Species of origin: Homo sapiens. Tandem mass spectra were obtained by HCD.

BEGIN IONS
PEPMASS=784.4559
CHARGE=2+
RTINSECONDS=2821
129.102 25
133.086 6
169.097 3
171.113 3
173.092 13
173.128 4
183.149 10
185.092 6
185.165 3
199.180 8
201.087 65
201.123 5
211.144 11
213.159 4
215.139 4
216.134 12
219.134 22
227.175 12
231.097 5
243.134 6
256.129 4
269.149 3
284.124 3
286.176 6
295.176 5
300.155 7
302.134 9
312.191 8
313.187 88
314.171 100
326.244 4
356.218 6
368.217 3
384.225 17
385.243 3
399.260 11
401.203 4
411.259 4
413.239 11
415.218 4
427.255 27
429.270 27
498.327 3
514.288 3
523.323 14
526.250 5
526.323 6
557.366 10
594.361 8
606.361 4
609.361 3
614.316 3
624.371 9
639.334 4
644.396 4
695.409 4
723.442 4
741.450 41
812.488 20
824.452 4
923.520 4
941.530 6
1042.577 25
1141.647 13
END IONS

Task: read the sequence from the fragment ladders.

The precursor ion at m/z 784.4559 carries charge 2+, so its neutral mass is 1566.897 Da.

y ladder as read from the C-terminus, with water plus a proton (19.018) as the base:
y2 219.134: +200.116 = a gap (could be L/I + S, or T + V, in either order)
y4 429.270: +210.136 = a gap (could be L/I + P, in either order)
y5 557.366: +128.096 = K
y6 644.396: +87.030 = S
y7 741.450: +97.054 = P
y8 812.488: +71.038 = A
y9 941.530: +129.042 = E
y10 1042.577: +101.047 = T
y11 1141.647: +99.070 = V
MH+ exceeds the last y ion by 426.26, corresponding to unidentified residues

Starting from a proton (1.007), the b series reads from the N-terminus:
b2 201.087: +200.080 = a gap (could be A + E, in either order)
b3 314.171: +113.084 = L/I
b4 427.255: +113.084 = L/I
b5 526.323: +99.068 = V

The steps fix <gap 200.080>LLVTEAPSK<gap 210.136><gap 200.116>, where a mass stands for residues that they leave open. I and L are not distinguished.

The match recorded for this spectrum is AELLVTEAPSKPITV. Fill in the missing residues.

The gap of 200.080 is AE, calculated 200.080.
The gap of 210.136 is PI, calculated 210.137.
The gap of 200.116 is TV, calculated 200.116.
Calculated mass 1566.887 Da; observed 1566.897 Da.

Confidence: 99%
Peaks accounted for:
ion	m/z
y2+	219.134
y4+	429.270
y5+	557.366
y6+	644.396
y7+	741.450
y8+	812.488
y9+	941.530
y10+	1042.577
y11+	1141.647
b2+	201.087
b3+	314.171
b4+	427.255
b5+	526.323
y2-H2O+	201.123
y4-H2O+	411.259
y7-H2O+	723.442
y9-H2O+	923.520
b6-H2O+	609.361
a2+	173.092
a3+	286.176
a4+	399.260
a5+	498.327
int. AP	169.097
int. PI-CO	183.149
int. PS	185.092
int. LV-CO	185.165
int. LL-CO	199.180
int. PI	211.144
int. LV	213.159
int. IT	215.139
int. SK	216.134
int. LL	227.175
int. TE	231.097
int. EL	243.134
int. APS	256.129
int. TEA-H2O	284.124
int. PSK-H2O	295.176
int. TEA	302.134
int. PIT	312.191
int. PSK	313.187
int. LLV	326.244
int. ELL	356.218
int. APSK	384.225
int. VTEA	401.203
int. PSKPI	523.323
int. PSKPIT	624.371